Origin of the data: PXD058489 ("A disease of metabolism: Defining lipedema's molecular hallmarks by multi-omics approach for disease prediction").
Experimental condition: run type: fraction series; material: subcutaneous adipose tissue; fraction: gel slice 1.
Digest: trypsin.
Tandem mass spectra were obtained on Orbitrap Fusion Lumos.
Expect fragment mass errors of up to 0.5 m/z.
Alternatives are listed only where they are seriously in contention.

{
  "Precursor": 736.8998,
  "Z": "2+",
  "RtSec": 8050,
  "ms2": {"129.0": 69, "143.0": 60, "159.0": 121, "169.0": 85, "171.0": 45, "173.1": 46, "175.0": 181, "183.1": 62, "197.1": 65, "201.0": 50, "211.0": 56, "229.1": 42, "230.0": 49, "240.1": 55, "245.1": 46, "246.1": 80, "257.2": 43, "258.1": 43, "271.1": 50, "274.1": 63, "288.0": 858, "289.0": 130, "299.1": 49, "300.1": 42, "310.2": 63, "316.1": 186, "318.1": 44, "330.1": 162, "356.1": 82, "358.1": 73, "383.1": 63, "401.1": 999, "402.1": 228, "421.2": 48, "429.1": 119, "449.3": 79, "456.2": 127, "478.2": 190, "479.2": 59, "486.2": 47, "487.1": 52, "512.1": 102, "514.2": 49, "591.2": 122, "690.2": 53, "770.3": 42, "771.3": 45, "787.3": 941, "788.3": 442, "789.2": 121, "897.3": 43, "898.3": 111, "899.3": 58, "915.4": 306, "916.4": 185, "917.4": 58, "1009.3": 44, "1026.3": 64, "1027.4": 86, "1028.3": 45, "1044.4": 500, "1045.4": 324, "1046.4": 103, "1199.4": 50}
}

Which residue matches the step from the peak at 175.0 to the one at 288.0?
Observed 113.0, residue mass 113.1, matched to leucine or isoleucine (L/I).

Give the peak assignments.
175.0 is y(1) +R, 288.0 is y(2) +L, 201.0 is b(2) +AE, 330.1 is b(3) +E, 401.1 is b(4) +A, 514.2 is b(5) +L, 787.3 is b(8) +AMA, 271.1 is y(2)-NH3, 183.1 is b(2)-H2O, 383.1 is b(4)-H2O, 770.3 is b(8)-NH3, 173.1 is a(2), 486.2 is a(5), 402.1 is b(4) 13C, 788.3 is b(8) 13C

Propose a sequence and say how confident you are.
AEEALAMARLELR, 0.85; else NNEKAQEASVLLR selected as M+1, 0.10
More than one peptide fits the precursor and some of the fragments.

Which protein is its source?
IQ motif and ankyrin repeat domain-containing protein 1 (IQANK1, A8MXQ7), residues 381 to 393.

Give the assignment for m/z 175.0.
The signal at m/z 175.0 is annotated y(1): the last residue (R), charge 1+.

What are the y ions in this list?
y1 and y2.